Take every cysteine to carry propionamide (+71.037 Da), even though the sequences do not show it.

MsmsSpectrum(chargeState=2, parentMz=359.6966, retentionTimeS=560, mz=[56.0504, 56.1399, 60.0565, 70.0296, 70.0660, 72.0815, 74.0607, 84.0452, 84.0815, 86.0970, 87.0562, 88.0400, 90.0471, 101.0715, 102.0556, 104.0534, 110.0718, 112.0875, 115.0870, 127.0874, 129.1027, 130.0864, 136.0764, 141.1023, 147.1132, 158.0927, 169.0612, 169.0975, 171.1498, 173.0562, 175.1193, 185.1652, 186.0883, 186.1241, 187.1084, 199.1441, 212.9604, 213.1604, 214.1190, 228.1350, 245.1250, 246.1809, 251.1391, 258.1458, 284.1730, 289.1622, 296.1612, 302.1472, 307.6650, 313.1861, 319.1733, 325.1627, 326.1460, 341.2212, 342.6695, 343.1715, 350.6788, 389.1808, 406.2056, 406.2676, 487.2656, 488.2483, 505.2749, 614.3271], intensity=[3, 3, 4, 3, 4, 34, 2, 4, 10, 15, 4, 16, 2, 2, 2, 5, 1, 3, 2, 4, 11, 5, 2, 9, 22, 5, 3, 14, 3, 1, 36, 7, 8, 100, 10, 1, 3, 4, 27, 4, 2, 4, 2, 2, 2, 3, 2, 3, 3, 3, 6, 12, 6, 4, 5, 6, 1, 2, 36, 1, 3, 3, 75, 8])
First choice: NVVSGSR
Estimated confidence: fairly high, 95%
Modifications: none
Formula: C28H51N11O11
Precursor mass error: +2.4 ppm
Intensity explained: 63%
Precursor neutral mass: 717.379 Da
Fragment assignments:
72.0815 → imm(V)
87.0562 → a1
112.0875 → imm(R-NH3)
158.0927 → y1-NH3
169.0975 → int. VS-H2O
171.1498 → int. VV-CO
175.1193 → y1
186.1241 → a2
187.1084 → int. VS
199.1441 → int. VV
214.1190 → b2
245.1250 → y2-NH3
296.1612 → b3-NH3
302.1472 → y3-NH3
313.1861 → b3
319.1733 → y3
389.1808 → y4-NH3
406.2056 → y4
487.2656 → y5-H2O
488.2483 → y5-NH3
505.2749 → y5

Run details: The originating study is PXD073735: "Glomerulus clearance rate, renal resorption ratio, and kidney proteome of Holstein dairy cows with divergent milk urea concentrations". The sample was prepared from Bos taurus. Conditions of this sample: strain: German Holstein; material: kidney cortex and medulla; medium: total mixed ration, 15% crude protein. Protease used: trypsin. Acquisition instrument: Q Exactive HF.